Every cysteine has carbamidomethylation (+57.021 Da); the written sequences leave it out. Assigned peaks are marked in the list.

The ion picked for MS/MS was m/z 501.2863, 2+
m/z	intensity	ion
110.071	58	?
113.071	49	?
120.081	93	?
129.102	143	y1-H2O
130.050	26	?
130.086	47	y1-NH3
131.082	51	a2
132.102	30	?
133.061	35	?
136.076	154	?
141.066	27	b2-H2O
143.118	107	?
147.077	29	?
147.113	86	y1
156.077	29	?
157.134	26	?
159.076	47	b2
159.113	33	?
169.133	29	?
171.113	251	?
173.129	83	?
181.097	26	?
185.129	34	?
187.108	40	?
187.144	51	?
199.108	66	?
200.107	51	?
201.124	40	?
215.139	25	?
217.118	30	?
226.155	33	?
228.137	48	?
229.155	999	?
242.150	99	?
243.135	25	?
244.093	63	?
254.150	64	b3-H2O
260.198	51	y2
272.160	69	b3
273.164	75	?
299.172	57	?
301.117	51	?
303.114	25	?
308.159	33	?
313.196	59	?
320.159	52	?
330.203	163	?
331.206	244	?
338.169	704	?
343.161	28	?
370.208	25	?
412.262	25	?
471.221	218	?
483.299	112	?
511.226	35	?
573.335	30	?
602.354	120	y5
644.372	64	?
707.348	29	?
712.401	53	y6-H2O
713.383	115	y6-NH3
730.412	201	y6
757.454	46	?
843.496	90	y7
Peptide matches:
1. GTIQNDILK, 99%
Elemental formula: C43H76N12O15
Monoisotopic mass: 1000.5553 Da
Precursor error: +2.7 ppm
Cleavages seen: 5 of 8
Protein match: Methylmalonyl-CoA mutase, mitochondrial (mmut, A5D6S3)
Residues: 222-230
Taxon: Danio rerio
Termini: one end was not made by the enzyme

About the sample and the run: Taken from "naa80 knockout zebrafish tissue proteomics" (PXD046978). Organism: Danio rerio. Sample details: material: gut; genotype: wild type. The sample was digested using trypsin. Precursors were fragmented using HCD; instrument: Orbitrap Exploris 480.